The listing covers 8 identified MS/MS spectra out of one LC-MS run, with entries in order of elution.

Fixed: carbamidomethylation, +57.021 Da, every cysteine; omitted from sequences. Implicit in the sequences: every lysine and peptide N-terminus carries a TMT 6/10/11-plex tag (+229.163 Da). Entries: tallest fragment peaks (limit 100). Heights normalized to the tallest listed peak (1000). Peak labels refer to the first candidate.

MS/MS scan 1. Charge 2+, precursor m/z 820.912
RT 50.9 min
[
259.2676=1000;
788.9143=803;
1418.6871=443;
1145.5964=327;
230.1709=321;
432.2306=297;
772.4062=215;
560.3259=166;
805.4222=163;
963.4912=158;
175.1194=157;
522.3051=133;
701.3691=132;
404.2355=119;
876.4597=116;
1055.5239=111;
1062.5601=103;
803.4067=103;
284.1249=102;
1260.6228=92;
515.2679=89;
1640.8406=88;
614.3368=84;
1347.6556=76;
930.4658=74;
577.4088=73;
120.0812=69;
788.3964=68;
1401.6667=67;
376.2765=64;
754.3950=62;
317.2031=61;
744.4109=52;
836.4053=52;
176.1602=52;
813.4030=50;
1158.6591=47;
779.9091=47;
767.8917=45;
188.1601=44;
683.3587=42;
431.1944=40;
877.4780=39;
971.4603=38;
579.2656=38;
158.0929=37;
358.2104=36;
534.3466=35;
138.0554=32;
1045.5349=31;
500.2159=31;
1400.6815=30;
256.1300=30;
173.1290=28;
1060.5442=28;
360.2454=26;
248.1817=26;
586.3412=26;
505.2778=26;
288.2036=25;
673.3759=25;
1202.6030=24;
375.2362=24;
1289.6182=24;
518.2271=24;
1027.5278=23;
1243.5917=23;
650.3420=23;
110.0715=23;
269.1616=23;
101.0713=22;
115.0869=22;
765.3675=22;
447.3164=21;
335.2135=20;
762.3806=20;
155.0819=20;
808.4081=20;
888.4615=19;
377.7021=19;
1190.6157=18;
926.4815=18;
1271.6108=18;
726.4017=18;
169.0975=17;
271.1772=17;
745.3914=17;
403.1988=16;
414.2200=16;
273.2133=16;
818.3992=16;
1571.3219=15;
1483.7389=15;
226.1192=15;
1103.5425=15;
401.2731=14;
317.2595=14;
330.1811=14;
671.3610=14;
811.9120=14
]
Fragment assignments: 120.0812: imm(F); 158.0929: y1-NH3; 175.1194: y1; 226.1192: int APG; 230.1709: intact tag; 256.1300: int SAP; 271.1772: y2-NH3; 284.1249: int PGE; 288.2036: y2; 317.2031: b1; 358.2104: y3-NH3; 375.2362: y3; 404.2355: a2; 414.2200: b2-H2O; 431.1944: int PGEF; 432.2306: b2; 505.2778: y4-NH3; 515.2679: b3-CH4SO; 518.2271: int PGEFS; 522.3051: y4; 579.2656: b3; 614.3368: b4-CH4SO; 701.3691: b5-CH4SO; 765.3675: b5; 772.4062: b6-CH4SO; 788.3964: y7-NH3; 788.9143: parent-CH4SO 2+; 805.4222: y7; 808.4081: a6; 811.9120: parent-H2O 2+; 818.3992: b6-H2O; 836.4053: b6; 876.4597: y8; 926.4815: b8-CH4SO; 963.4912: y9; 1045.5349: y10-NH3; 1055.5239: b9-CH4SO; 1062.5601: y10; 1145.5964: y11-CH4SO; 1260.6228: y12-CH4SO; 1289.6182: b11-CH4SO
ID: SDM[+15.9949]VSAPGEFSIR
P(correct): 0.99
Chemical formula: C67[13C]4H114N17[15N]O24S
Calculated mass: 1639.8079 Da
Neutral mass: 1639.809 Da

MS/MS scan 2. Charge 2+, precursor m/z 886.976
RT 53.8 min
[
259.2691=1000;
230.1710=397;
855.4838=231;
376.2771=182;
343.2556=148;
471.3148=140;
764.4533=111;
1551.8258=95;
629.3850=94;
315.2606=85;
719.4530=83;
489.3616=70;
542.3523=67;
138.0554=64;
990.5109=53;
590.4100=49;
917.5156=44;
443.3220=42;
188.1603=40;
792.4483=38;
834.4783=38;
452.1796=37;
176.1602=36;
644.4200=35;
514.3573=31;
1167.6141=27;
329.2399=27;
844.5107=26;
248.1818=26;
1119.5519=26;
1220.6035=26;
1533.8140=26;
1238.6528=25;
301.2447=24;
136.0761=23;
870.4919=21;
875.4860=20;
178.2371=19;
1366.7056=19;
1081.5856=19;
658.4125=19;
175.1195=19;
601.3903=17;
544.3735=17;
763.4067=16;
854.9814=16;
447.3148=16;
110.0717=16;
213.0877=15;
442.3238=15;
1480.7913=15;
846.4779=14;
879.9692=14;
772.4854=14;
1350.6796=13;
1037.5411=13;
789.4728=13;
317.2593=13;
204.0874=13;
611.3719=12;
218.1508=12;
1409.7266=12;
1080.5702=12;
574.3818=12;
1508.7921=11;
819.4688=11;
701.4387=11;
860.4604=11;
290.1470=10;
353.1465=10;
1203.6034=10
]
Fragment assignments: 136.0761: imm(Y); 230.1710: intact tag; 315.2606: a1; 343.2556: b1; 376.2771: y1; 443.3220: a2; 471.3148: b2; 489.3616: y2; 514.3573: a3; 542.3523: b3; 590.4100: y3; 601.3903: a4; 611.3719: b4-H2O; 629.3850: b4; 701.4387: y4-H2O; 719.4530: y4; 764.4533: a5; 792.4483: b5; 834.4783: y5; 854.9814: parent-CH4SO 2+; 875.4860: b6-CH4SO; 917.5156: y6-CH4SO; 990.5109: b7-CH4SO; 1119.5519: b8-CH4SO; 1167.6141: y8-CH4SO; 1220.6035: b9-CH4SO; 1238.6528: y9-CH4SO; 1366.7056: y10-CH4SO
ID: LQASYM[+15.9949]DETLK
P(correct): 0.99
Chemical formula: C72[13C]8H131N15[15N]2O25S
Calculated mass: 1771.9432 Da
Neutral mass: 1771.937 Da

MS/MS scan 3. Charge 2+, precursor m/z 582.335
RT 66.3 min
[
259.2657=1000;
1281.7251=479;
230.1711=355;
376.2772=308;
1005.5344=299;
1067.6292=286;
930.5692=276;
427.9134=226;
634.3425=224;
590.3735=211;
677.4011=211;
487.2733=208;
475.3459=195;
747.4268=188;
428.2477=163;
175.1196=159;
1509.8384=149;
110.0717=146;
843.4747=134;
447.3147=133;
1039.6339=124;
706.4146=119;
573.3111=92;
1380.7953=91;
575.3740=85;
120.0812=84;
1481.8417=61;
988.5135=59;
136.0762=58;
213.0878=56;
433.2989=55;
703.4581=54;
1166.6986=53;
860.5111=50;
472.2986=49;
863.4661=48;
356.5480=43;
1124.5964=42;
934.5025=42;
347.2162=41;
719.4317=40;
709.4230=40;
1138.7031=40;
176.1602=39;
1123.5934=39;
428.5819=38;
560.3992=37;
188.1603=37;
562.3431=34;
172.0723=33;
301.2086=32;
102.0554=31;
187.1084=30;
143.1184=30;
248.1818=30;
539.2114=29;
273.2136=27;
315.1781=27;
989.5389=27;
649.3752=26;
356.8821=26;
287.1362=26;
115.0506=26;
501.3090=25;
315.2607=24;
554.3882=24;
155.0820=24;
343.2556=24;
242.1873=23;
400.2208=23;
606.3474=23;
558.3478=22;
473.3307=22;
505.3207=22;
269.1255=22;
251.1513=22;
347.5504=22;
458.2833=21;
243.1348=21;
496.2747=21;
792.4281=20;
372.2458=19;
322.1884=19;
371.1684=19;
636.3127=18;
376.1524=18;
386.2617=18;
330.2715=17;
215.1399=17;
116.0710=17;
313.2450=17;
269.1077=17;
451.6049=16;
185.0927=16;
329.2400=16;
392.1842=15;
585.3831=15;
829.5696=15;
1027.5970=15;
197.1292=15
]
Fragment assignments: 102.0554: imm(E); 120.0812: imm(F); 175.1196: y1; 230.1711: intact tag; 273.2136: a1; 287.1362: y2-NH3; 301.2086: b1; 372.2458: b2; 400.2208: y3-NH3; 487.2733: b3; 606.3474: a4; 634.3425: b4; 677.4011: y5; 719.4317: a5; 747.4268: b5; 792.4281: y6; 860.5111: b6; 863.4661: y7
ID: AADFLLER
P(correct): 0.99
Chemical formula: C50[13C]4H87N12[15N]O15
Calculated mass: 1162.6549 Da
Neutral mass: 1162.655 Da

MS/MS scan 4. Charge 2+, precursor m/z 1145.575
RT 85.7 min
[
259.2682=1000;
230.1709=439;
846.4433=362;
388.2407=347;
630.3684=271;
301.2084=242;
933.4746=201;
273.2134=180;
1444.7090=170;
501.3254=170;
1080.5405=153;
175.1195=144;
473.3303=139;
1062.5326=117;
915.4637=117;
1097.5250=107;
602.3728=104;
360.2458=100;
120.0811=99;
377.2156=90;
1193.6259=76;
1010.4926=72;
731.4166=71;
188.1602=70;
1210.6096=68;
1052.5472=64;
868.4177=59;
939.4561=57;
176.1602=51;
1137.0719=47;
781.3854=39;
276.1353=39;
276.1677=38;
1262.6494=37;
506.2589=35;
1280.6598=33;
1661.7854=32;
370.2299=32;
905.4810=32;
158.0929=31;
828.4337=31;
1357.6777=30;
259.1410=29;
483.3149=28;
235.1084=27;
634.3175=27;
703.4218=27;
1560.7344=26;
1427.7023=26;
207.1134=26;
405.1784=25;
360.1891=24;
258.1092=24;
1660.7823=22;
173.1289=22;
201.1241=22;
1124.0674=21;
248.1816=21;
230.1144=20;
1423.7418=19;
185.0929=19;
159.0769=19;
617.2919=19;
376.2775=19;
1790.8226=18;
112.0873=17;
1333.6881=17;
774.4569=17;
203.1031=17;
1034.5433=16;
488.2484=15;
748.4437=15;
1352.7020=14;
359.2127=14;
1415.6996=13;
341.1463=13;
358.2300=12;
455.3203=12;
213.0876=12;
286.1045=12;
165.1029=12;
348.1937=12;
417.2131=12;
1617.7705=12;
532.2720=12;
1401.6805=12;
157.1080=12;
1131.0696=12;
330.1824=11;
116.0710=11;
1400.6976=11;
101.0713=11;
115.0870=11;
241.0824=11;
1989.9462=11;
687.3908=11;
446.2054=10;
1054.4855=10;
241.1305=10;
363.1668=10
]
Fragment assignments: 101.0713: imm(Q); 112.0873: imm(R-NH3); 120.0811: imm(F); 157.1080: y1-H2O; 158.0929: y1-NH3; 159.0769: int SA; 173.1289: int SL-CO; 175.1195: y1; 185.0929: int TT-H2O; 201.1241: int SL; 203.1031: int TT; 207.1134: int SF-CO; 230.1144: int SAA; 230.1709: intact tag; 235.1084: int SF; 258.1092: int QE; 259.1410: y2-NH3; 273.2134: a1; 276.1353: int FQ; 276.1677: y2; 301.2084: b1; 330.1824: int SFL-H2O; 348.1937: int SFL; 360.1891: y3-NH3; 360.2458: a2; 363.1668: int SFQ; 370.2299: b2-H2O; 377.2156: y3; 388.2407: b2; 405.1784: int FQE; 473.3303: a3; 483.3149: b3-H2O; 488.2484: y4-H2O; 501.3254: b3; 506.2589: y4; 602.3728: a4; 617.2919: y5-NH3; 630.3684: b4; 634.3175: y5; 703.4218: a5; 731.4166: b5; 781.3854: y6; 828.4337: b6-H2O; 846.4433: b6; 868.4177: y7; 905.4810: a7; 915.4637: b7-H2O; 933.4746: b7; 939.4561: y8; 1010.4926: y9; 1052.5472: a8; 1062.5326: b8-H2O; 1080.5405: b8; 1097.5250: y10; 1137.0719: parent-NH3 2+; 1193.6259: b9; 1210.6096: y11; 1262.6494: b10-H2O; 1280.6598: b10; 1333.6881: b11-H2O; 1357.6777: y12; 1444.7090: y13; 1660.7823: y15; 1661.7854: y15 13C; 1989.9462: y18
ID: ASLETDSFLSAASFQETTR
P(correct): 0.99
Chemical formula: C96[13C]4H157N24[15N]O36
Calculated mass: 2289.1328 Da
Neutral mass: 2289.135 Da

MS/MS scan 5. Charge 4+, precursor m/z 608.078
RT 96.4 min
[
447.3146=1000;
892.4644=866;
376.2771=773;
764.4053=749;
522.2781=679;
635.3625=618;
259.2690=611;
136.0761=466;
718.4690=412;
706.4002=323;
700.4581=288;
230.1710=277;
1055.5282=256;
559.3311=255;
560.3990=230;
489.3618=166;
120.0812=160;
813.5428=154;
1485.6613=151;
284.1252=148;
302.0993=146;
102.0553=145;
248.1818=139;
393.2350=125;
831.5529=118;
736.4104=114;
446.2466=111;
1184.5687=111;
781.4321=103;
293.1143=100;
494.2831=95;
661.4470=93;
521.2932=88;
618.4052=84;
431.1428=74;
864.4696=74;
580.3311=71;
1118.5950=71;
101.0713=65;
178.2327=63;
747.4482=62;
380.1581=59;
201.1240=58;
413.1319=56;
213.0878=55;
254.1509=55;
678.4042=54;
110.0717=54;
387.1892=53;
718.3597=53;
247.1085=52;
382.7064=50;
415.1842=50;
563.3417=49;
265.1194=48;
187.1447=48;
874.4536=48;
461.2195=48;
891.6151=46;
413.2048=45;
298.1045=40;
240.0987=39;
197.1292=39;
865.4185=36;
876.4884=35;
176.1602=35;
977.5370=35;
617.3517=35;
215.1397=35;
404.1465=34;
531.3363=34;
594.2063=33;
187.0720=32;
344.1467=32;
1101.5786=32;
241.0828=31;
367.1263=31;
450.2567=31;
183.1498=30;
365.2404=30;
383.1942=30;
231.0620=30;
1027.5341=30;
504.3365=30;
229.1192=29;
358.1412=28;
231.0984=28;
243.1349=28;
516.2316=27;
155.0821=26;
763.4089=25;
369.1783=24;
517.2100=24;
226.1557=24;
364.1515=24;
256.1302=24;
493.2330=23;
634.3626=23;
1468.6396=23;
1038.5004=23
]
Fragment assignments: 101.0713: imm(Q); 102.0553: imm(E); 136.0761: imm(Y); 187.0720: int AD; 187.1447: int TL-CO; 197.1292: int TL-H2O; 201.1240: int DI-CO; 215.1397: int TL; 229.1192: int DI; 230.1710: intact tag; 231.0620: int DD; 243.1349: int EL; 265.1194: int YE-CO; 293.1143: int YE; 302.0993: int ADD; 344.1467: int DDI; 364.1515: int YEA; 365.2404: a1; 376.2771: y1; 393.2350: b1; 415.1842: int ADDI; 431.1428: int EADD; 447.3146: y2; 494.2831: a2; 522.2781: b2; 560.3990: y3; 617.3517: b3-H2O; 635.3625: b3; 661.4470: y4; 700.4581: y5-H2O; 718.4690: y5; 736.4104: a4; 764.4053: b4; 813.5428: y6-H2O; 831.5529: y6; 864.4696: a5; 874.4536: b5-H2O; 892.4644: b5; 1027.5341: a6; 1038.5004: b6-NH3; 1055.5282: b6; 1184.5687: b7; 1468.6396: b10-NH3; 1485.6613: b10
ID: YELEQYEADDIIGTLAK
P(correct): 0.99
Chemical formula: C104[13C]8H175N21[15N]2O36
Calculated mass: 2428.2779 Da
Neutral mass: 2428.283 Da

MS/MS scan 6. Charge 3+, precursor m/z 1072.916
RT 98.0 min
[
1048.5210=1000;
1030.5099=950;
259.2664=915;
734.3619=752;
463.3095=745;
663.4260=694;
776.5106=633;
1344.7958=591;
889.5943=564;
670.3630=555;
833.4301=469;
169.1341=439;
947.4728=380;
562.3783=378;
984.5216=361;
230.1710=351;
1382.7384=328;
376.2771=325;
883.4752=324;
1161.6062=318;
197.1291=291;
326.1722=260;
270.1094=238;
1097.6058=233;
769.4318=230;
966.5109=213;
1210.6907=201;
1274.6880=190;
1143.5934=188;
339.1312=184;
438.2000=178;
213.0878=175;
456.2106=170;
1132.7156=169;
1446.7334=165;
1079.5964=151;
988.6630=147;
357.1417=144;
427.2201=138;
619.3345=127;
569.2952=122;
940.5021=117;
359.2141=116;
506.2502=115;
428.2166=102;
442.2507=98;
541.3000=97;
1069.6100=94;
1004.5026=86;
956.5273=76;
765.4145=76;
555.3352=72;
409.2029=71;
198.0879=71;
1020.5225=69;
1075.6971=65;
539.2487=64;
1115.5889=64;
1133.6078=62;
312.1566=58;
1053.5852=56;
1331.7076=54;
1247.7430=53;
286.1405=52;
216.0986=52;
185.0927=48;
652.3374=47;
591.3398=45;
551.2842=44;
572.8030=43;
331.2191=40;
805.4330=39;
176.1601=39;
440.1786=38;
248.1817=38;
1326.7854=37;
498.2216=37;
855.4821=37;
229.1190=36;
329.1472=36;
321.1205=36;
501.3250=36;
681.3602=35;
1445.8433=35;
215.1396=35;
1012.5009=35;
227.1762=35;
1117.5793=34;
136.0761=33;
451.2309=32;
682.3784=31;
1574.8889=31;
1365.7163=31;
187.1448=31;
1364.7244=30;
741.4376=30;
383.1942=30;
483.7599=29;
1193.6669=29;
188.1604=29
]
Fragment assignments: 169.1341: int PV-CO; 185.0927: int DP-CO; 187.1448: int TI-CO; 197.1291: int PV; 198.0879: int NT-H2O; 213.0878: int DP; 215.1396: int TI; 216.0986: int NT; 227.1762: int II; 229.1190: int ID; 230.1710: intact tag; 270.1094: int GDP; 286.1405: int IGD; 312.1566: int DPV; 326.1722: int PVE; 329.1472: int DVN; 331.2191: a1; 357.1417: int PDGS; 359.2141: b1; 376.2771: y1; 383.1942: int IGDP; 427.2201: int PVET; 442.2507: b2-CH4SO; 456.2106: int PDGSV; 463.3095: y2; 506.2502: b2; 555.3352: b3-CH4SO; 562.3783: y3; 569.2952: int PDGSVI; 591.3398: a3; 619.3345: b3; 663.4260: y4; 670.3630: b4-CH4SO; 734.3619: b4; 769.4318: b5-CH4SO; 776.5106: y5; 805.4330: a5; 833.4301: b5; 883.4752: b6-CH4SO; 889.5943: y6; 947.4728: b6; 984.5216: b7-CH4SO; 988.6630: y7; 1020.5225: a7; 1030.5099: b7-H2O; 1048.5210: b7; 1075.6971: y8; 1097.6058: b8-CH4SO; 1132.7156: y9; 1133.6078: a8; 1143.5934: b8-H2O; 1161.6062: b8; 1210.6907: b9-CH4SO; 1247.7430: y10; 1274.6880: b9; 1326.7854: y11-H2O; 1331.7076: b10; 1344.7958: y11; 1382.7384: b11-CH4SO; 1445.8433: y12; 1446.7334: b11; 1574.8889: y13
ID: EM[+15.9949]IDVNTIIGDPVETPDGSVILTVSK
P(correct): 0.99
Chemical formula: C135[13C]8H240N30[15N]2O48S
Calculated mass: 3215.7253 Da
Neutral mass: 3215.726 Da

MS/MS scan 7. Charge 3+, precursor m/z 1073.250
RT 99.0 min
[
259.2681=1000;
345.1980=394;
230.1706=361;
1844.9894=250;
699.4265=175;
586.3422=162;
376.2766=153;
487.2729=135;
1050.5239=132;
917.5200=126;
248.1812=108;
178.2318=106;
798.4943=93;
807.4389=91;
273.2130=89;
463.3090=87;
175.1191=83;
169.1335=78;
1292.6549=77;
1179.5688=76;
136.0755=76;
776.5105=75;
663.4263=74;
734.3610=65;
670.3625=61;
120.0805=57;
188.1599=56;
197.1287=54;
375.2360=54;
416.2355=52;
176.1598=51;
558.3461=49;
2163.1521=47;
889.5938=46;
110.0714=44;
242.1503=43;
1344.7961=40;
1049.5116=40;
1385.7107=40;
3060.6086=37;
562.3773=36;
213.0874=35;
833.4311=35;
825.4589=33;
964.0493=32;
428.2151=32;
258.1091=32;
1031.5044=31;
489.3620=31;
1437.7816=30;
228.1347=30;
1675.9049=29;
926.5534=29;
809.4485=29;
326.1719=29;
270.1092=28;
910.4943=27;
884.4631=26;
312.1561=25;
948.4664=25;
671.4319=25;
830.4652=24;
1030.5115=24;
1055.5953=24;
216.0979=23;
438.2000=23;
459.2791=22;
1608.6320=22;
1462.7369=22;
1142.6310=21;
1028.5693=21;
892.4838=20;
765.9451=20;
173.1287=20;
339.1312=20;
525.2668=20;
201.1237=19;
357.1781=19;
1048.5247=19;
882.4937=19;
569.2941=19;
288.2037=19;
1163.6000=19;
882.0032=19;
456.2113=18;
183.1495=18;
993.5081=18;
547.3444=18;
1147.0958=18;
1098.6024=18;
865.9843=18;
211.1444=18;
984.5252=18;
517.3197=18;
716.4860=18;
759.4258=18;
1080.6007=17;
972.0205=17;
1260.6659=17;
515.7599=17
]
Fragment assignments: 120.0805: imm(F); 175.1191: y1; 230.1706: intact tag; 288.2037: y2; 375.2360: y3; 807.4389: y7; 825.4589: y13 2+; 882.0032: y14 2+; 917.5200: y15 2+; 993.5081: y9; 1050.5239: y10; 1147.0958: y20 2+; 1179.5688: y11; 1260.6659: y22 2+; 1292.6549: y12; 1437.7816: y26 2+
ID: NAAVIVQESGADALKLEGGEGVFESIR
P(correct): 0.90
Chemical formula: C135[13C]8H235N35[15N]2O46
Calculated mass: 3216.7396 Da
Neutral mass: 3216.728 Da
Likely interfering peptide: EM[+15.9949]IDVNTIIGDPVETPDGSVILTVSK, 3+, precursor 1072.92. Ions: 376.2766: y1; 463.3090: y2; 562.3773: y3; 663.4263: y4; 734.3610: b4; 776.5105: y5; 833.4311: b5; 889.5938: y6; 1048.5247: b7; 1344.7961: y11

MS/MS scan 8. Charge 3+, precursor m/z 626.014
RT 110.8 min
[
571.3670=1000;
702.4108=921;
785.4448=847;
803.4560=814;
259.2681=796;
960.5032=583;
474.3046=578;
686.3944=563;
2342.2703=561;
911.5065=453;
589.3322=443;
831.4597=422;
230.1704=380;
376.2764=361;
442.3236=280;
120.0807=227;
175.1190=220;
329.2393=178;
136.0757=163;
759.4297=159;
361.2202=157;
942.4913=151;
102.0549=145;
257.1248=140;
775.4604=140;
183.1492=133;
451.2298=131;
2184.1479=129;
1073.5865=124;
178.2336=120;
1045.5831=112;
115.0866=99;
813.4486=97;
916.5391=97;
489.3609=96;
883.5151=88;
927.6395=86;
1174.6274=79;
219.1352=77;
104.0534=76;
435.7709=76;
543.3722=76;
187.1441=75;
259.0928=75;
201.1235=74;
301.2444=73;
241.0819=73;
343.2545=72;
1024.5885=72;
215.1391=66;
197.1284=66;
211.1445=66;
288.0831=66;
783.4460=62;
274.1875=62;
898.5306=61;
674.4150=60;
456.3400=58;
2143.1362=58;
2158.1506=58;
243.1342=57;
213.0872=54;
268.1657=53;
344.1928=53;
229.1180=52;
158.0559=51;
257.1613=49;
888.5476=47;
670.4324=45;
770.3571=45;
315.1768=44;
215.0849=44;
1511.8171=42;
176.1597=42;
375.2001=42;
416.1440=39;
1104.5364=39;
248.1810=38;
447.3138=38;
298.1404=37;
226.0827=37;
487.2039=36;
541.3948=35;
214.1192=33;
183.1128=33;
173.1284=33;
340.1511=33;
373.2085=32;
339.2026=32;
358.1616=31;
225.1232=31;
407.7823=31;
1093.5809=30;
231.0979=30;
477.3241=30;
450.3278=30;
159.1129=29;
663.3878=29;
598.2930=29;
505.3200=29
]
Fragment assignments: 102.0549: imm(E); 104.0534: imm(M); 173.1284: int LS-CO; 175.1190: y1; 183.1128: int LS-H2O; 187.1441: int TI-CO; 197.1284: int TI-H2O; 201.1235: int LS; 215.1391: int TI; 225.1232: int LE-H2O; 229.1180: int LD; 230.1704: intact tag; 231.0979: int EE-CO; 241.0819: int EE-H2O; 243.1342: int LE; 257.1613: y2-NH3; 259.0928: int EE; 274.1875: y2; 301.2444: a1; 329.2393: b1; 340.1511: int ELD-H2O; 344.1928: y3-NH3; 358.1616: int ELD; 361.2202: y3; 442.3236: b2; 474.3046: y4; 487.2039: int EELD; 543.3722: a3; 571.3670: b3; 589.3322: y5; 674.4150: a4; 702.4108: b4; 775.4604: a5; 785.4448: b5-H2O; 803.4560: b5; 813.4486: y7-H2O; 831.4597: y7; 888.5476: a6; 898.5306: b6-H2O; 916.5391: b6; 942.4913: y8-H2O; 960.5032: y8; 1045.5831: b7; 1073.5865: y9; 1174.6274: b8
ID: VLEMTIEELDLSVR
P(correct): 0.99
Chemical formula: C79[13C]4H143N18[15N]O27S
Calculated mass: 1875.0226 Da
Neutral mass: 1875.020 Da

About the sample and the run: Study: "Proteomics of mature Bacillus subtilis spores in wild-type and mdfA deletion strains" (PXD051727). This one is from Bacillus subtilis PY79. Sample details: strain: PY79; material: mature spores; extract: high pH reversed-phase peptide fraction; fraction: 3. Peptides were produced with trypsin as the protease. MS instrument: Orbitrap Fusion.